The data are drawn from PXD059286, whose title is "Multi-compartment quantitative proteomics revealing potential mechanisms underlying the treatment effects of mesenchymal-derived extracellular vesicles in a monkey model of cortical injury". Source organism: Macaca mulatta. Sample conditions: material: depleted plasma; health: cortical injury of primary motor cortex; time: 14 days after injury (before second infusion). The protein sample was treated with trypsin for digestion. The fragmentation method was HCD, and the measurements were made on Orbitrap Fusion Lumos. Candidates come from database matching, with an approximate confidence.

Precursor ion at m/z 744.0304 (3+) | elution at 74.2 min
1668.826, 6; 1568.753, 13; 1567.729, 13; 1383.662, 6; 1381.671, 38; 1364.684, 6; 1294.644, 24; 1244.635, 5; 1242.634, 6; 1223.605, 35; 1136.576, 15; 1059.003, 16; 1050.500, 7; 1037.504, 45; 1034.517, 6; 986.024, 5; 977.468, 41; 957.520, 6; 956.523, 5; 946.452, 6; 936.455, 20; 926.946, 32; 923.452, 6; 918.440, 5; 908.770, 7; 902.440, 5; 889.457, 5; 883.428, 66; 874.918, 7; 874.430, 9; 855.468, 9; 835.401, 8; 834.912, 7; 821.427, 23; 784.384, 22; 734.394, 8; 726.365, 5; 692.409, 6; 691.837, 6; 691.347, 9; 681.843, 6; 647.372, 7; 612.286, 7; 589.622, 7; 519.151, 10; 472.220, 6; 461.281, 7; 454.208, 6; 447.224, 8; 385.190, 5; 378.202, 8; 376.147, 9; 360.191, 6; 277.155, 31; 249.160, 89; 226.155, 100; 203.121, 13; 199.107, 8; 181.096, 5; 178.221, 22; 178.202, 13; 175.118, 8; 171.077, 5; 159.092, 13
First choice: IYTSPTWSASVTDSSWSARK (0.99)
Calculated mass: 2229.0702 Da
Bonds covered: 16 of 19
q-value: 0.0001
Observed mass: 2229.069 Da
Fragment ions:
a2 249.160
y16²⁺ 883.428
y9 1037.504
y18²⁺ 977.468
y13 1381.671
y11 1223.605
y17²⁺ 926.946
b2 277.155
b12 1294.644
y7 821.427
y14²⁺ 784.384
b8 936.455
y19²⁺ 1059.003
y10 1136.576
imm(W) 159.092
y14 1567.729
y16-H2O²⁺ 874.430
y13²⁺ 691.347
y6 734.394
b3 378.202
b4-H2O 447.224
int. PT 199.107
y15²⁺ 834.912
y19-NH3²⁺ 1050.500
y16-NH3²⁺ 874.918
y5 647.372
y4 461.281
y15 1668.826
int. SPTW 472.220
b3-H2O 360.191
int. PT-H2O 181.096
b8-H2O 918.440
int. PTW 385.190